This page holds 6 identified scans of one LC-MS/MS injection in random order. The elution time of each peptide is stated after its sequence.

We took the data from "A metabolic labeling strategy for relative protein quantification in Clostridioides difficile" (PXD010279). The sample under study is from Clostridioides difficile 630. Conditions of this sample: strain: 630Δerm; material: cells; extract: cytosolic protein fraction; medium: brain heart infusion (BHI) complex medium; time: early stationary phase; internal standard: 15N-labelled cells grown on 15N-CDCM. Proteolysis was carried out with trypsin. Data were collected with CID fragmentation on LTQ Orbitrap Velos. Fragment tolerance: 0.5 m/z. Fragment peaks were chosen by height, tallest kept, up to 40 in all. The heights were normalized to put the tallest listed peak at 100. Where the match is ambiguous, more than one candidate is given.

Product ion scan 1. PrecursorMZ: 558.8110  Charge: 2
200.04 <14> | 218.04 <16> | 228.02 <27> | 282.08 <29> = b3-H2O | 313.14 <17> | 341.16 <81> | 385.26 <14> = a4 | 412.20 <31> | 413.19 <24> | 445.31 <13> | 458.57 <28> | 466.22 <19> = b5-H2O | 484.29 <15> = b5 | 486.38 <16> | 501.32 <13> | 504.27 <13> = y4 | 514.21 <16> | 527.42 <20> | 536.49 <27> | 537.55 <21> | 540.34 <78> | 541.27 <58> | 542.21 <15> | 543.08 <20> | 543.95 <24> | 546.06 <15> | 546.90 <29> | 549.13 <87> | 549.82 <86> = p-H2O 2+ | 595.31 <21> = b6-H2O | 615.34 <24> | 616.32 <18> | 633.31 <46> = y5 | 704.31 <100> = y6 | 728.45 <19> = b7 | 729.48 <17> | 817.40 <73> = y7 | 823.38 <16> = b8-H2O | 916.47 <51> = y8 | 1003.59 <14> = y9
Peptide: LSVLAEDLEK
Confidence: very high
Recorded at 49.7 min

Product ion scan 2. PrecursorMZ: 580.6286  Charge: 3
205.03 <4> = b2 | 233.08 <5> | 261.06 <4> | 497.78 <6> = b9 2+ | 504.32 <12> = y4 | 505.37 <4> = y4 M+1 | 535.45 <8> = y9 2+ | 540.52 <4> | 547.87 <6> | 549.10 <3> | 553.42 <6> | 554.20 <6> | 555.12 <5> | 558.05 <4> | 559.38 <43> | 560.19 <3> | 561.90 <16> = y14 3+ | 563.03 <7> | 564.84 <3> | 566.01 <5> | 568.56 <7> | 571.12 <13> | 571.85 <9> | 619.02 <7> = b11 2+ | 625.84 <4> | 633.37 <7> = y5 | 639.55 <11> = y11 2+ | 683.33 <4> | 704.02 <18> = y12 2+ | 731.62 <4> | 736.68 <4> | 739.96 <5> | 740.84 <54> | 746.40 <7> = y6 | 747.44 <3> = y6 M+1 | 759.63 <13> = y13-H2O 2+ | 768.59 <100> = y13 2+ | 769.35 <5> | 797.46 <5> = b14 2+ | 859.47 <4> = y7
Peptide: GM(+15.99)EEAHPILLEPIM(+15.99)K
Confidence: very high
Recorded at 47.9 min

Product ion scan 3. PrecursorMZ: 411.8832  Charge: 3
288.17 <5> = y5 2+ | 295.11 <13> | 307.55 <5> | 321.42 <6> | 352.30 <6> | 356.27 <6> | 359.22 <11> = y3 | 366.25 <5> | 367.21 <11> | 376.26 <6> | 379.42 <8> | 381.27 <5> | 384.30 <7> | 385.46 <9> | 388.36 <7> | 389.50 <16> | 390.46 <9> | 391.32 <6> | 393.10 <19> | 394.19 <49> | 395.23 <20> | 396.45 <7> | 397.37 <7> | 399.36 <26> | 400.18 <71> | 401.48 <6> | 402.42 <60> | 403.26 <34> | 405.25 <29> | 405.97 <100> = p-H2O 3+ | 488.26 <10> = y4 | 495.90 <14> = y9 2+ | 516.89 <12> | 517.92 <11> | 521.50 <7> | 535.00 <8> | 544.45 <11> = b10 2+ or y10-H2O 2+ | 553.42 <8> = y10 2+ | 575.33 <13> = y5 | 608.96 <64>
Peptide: QDGKETSEVLK
Confidence: very high
Recorded at 19.8 min

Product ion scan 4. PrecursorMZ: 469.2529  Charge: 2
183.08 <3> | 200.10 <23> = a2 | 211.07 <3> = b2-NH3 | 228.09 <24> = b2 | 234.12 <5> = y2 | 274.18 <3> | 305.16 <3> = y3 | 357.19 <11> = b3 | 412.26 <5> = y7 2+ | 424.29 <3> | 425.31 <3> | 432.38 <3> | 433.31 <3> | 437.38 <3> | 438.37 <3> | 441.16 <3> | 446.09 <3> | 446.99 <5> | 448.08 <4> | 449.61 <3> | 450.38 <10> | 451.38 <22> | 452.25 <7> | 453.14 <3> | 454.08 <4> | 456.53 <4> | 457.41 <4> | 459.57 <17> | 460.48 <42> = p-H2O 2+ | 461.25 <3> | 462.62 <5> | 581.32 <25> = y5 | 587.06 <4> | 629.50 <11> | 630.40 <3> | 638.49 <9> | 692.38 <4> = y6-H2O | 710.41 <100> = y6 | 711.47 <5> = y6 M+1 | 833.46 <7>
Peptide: NLEIYASK
Confidence: very high
Recorded at 36.0 min

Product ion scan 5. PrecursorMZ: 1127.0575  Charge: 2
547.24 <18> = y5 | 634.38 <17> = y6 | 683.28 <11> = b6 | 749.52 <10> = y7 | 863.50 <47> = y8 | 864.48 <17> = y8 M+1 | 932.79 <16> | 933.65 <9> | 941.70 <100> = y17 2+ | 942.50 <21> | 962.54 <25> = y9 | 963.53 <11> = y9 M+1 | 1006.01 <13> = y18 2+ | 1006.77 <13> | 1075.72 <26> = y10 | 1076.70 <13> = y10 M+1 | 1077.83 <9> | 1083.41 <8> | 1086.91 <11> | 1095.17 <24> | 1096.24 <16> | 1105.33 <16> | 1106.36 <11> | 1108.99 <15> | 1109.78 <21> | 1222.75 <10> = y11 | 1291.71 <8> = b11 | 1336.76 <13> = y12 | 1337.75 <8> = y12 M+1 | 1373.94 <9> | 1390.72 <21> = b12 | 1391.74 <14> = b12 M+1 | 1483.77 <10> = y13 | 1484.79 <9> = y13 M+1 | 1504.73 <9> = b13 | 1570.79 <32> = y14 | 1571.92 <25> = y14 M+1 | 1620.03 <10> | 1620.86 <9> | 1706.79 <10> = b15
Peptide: IEEPTLSM(+15.99)NFLVNDSPFVGK
Confidence: very high
Recorded at 73.7 min

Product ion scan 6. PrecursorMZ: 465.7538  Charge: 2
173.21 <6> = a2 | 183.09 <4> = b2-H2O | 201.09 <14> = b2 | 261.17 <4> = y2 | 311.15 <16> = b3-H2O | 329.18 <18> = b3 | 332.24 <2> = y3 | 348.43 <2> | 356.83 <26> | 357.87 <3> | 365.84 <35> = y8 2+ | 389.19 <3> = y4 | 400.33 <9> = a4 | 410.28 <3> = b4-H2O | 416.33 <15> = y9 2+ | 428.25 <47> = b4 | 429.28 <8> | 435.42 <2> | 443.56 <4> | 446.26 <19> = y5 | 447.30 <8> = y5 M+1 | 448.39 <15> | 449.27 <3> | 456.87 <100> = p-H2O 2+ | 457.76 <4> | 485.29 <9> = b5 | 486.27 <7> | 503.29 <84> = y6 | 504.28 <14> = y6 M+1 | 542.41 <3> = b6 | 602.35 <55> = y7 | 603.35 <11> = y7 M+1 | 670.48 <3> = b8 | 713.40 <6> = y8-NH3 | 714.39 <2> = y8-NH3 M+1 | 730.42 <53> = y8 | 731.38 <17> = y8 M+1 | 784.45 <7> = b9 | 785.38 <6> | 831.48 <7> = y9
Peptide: VTQVGGGANK
Confidence: very high
Recorded at 11.6 min